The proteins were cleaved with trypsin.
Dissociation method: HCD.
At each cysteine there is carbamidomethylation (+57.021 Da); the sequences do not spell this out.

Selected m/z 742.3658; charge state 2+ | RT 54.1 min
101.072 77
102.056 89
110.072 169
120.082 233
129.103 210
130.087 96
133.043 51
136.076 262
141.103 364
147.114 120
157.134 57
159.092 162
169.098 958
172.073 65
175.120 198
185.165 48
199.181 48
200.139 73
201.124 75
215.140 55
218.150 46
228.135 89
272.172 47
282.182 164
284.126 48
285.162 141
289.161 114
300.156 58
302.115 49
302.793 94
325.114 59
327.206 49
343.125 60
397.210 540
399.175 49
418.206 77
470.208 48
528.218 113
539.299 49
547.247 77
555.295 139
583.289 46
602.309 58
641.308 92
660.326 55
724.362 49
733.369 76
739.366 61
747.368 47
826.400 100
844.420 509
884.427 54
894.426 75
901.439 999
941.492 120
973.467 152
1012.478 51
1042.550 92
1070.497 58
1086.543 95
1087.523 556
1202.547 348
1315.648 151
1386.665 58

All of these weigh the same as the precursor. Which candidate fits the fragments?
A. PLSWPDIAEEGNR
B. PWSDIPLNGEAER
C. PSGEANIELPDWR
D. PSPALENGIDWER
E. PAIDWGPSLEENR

The answer is E.

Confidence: 0.99
Labelled peaks:
- y1, 175.120
- y2, 289.161
- y3, 418.206
- y4, 547.247
- y6, 747.368
- y7, 844.420
- y8, 901.439
- y9, 1087.523
- y10, 1202.547
- y12, 1386.665
- b2, 169.098
- b3, 282.182
- b4, 397.210
- b5, 583.289
- y7-H2O, 826.400
- y9-NH3, 1070.497
- a2, 141.103
- a5, 555.295
- internal SL, 201.124
- internal AID, 300.156
- internal DW, 302.115
- immonium E, 102.056
- immonium W, 159.092